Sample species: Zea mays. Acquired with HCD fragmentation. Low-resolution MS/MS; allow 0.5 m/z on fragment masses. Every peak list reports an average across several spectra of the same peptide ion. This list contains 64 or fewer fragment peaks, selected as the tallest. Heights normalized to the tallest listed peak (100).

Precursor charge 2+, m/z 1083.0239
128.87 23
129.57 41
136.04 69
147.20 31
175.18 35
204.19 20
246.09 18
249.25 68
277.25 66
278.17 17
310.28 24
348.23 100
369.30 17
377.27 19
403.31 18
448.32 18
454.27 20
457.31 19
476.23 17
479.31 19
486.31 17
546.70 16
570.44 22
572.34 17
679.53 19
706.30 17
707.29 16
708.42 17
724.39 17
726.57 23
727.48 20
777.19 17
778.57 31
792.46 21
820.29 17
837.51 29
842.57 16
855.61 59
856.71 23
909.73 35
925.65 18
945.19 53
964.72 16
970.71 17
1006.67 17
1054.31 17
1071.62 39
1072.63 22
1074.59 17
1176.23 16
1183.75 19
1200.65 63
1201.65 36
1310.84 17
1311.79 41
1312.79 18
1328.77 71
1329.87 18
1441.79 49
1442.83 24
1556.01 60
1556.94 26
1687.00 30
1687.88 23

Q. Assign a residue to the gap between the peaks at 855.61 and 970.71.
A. gap=115.10; residue=aspartate (D); residue mass=115.03

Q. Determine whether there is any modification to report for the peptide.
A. No.

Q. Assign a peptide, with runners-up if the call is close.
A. YIAMMNLQETDERLFYK [high, 99%]

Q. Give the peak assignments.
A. 147.20 [y1 +K] | 310.28 [y2 +Y] | 457.31 [y3 +F] | 570.44 [y4 +L] | 726.57 [y5 +R] | 855.61 [y6 +E] | 970.71 [y7 +D] | 1071.62 [y8 +T] | 1200.65 [y9 +E] | 1328.77 [y10 +Q] | 1441.79 [y11 +L] | 1556.01 [y12 +N] | 778.57 [y12^2] | 1687.00 [y13 +M] | 909.73 [y14^2 +M] | 945.19 [y15^2 +A] | 277.25 [b2 +YI] | 348.23 [b3 +A] | 479.31 [b4 +M] | 724.39 [b6 +MN] | 837.51 [b7 +L] | 708.42 [y5-18] | 1183.75 [y9-17] | 706.30 [b6-18] | 249.25 [a2] | 856.71 [y6 M+1] | 1072.63 [y8 M+1] | 1201.65 [y9 M+1] | 1329.87 [y10 M+1] | 1442.83 [y11 M+1] | 1556.94 [y12 M+1] | 1687.88 [y13 M+1]

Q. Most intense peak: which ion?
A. That's b3 at m/z 348.23, in other words the first 3 residues (YIA), charge 1+.